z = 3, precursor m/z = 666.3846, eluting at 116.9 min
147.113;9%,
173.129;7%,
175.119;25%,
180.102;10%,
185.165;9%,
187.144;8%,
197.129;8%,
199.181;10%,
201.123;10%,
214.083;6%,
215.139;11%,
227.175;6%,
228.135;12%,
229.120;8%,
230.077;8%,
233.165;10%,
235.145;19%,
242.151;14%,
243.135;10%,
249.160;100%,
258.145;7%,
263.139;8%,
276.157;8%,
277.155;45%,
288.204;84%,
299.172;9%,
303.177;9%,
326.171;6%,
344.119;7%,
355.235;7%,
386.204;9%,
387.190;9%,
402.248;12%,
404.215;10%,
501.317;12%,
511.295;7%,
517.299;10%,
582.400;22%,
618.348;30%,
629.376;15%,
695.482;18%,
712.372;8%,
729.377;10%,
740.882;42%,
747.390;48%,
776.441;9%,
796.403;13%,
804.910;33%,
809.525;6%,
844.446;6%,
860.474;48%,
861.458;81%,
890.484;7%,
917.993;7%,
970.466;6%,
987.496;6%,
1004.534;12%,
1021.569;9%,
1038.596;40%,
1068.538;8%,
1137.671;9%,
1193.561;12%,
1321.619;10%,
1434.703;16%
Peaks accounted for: 147.113: y1, 276.157: y2, 404.215: y3, 517.299: y4, 618.348: y5, 747.390: y6, 860.474: y7, 582.400: b5, 695.482: b6, 809.525: b7, 1038.596: b10, 1137.671: b11, 258.145: y2-H2O, 386.204: y3-H2O, 387.190: y3-NH3, 729.377: y6-H2O, 1021.569: b10-NH3, 230.077: internal-GGD, 344.119: internal-NGGD, 355.235: internal-QLL
Shortlist: {"KVQLLLNGGDVLETLQEK": 0.99}
Modifications: none
Molecular formula: C88H153N23O29
Precursor error: +5.8 ppm
Bonds covered: 11 of 17
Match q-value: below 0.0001

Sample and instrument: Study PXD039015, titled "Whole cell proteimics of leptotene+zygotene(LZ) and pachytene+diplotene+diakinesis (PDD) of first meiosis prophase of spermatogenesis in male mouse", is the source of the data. Source species: Mus musculus. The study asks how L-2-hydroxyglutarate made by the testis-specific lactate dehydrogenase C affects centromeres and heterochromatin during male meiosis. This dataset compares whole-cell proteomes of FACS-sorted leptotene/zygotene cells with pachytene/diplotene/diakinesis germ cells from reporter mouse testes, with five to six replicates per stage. The digesting enzyme was trypsin. Instrument used: Q Exactive Plus. Fragmentation used: HCD.